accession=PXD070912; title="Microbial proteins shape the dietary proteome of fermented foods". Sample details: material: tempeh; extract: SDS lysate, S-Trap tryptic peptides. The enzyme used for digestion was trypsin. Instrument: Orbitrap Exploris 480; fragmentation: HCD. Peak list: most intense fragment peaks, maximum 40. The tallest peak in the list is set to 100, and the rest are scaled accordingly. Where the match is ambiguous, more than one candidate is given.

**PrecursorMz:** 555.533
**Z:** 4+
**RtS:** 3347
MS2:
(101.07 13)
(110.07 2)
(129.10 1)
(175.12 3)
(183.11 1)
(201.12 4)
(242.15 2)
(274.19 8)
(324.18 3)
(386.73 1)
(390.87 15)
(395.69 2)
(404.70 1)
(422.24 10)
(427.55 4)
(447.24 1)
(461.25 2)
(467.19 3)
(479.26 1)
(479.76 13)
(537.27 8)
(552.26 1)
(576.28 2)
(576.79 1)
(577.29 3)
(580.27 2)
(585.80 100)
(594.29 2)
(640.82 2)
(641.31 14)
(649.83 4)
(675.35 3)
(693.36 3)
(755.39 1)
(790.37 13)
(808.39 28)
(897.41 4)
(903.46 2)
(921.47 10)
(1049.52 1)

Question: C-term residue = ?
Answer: Arginine, written R.

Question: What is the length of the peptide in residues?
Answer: 20 residues in total.

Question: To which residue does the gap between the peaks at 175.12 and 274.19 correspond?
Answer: They sit 99.07 apart, and that matches valine (V) (residue mass 99.07).

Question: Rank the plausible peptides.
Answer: EVIHDVDIQPDDAAAAREVR
Confidence: very strong

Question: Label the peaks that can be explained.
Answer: 175.12: y1, 274.19: y2, 386.73: y7++, 422.24: y8++, 479.76: y9++, 537.27: y10++, 585.80: y11++, 390.87: y11+++, 649.83: y12++, 479.26: b4, 594.29: b5, 693.36: b6, 808.39: b7, 404.70: b7++, 921.47: b8, 1049.52: b9, 576.79: y11-H2O++, 577.29: y11-NH3++, 640.82: y12-H2O++, 641.31: y12-NH3++, 461.25: b4-H2O, 576.28: b5-H2O, 675.35: b6-H2O, 790.37: b7-H2O, 395.69: b7-H2O++, 903.46: b8-H2O, 201.12: a2, 242.15: internal IQ, 467.19: internal HDVD, 101.07: Q immonium, 110.07: H immonium

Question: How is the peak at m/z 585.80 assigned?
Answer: The m/z 585.80 peak is y11++, meaning the last 11 residues (PDDAAAAREVR), charge 2+.

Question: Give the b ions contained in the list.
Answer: b4, b5, b6, b7, b8 and b9.